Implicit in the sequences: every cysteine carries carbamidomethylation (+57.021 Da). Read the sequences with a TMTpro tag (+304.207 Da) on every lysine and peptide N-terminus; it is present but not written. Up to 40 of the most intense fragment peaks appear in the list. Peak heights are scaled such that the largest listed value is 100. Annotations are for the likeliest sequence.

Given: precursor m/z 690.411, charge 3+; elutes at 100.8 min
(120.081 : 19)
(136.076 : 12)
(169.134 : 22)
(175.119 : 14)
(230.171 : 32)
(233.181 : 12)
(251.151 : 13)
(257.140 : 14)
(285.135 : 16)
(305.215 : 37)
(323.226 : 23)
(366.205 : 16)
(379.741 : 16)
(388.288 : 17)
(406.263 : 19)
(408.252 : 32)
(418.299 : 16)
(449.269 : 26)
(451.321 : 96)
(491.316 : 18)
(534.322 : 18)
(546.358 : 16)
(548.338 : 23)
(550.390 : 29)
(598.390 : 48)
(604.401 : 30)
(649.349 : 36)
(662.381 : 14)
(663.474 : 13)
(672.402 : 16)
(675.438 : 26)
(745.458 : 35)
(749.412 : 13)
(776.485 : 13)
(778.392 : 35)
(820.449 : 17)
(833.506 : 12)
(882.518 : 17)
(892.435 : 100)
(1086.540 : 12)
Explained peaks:
ion	m/z
y1	451.321
tag ion	305.215
b3	604.401
y2	550.390
b4	675.438
b2	491.316
y3	663.474
b5	776.485
b6	833.506
Top candidate: SVLATGASSAQELVK 0.99
PTMs: only the fixed ones
Chemical formula: C78[13C]14H159N19[15N]4O29
Matched intensity: 28%
Bonds covered: 8 of 14
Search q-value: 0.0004
Taxon: Rattus norvegicus
Neutral mass: 2068.211 Da
Residues whose order the peaks leave open: S1-V2, A7-E12

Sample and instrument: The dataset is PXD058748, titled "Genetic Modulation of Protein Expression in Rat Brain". Sample origin: Rattus norvegicus. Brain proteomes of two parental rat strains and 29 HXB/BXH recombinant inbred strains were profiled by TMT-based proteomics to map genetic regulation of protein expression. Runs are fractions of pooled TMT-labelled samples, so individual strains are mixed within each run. The peptides come from proteins digested with trypsin. Fragment spectra were generated by HCD and measured on Orbitrap Fusion.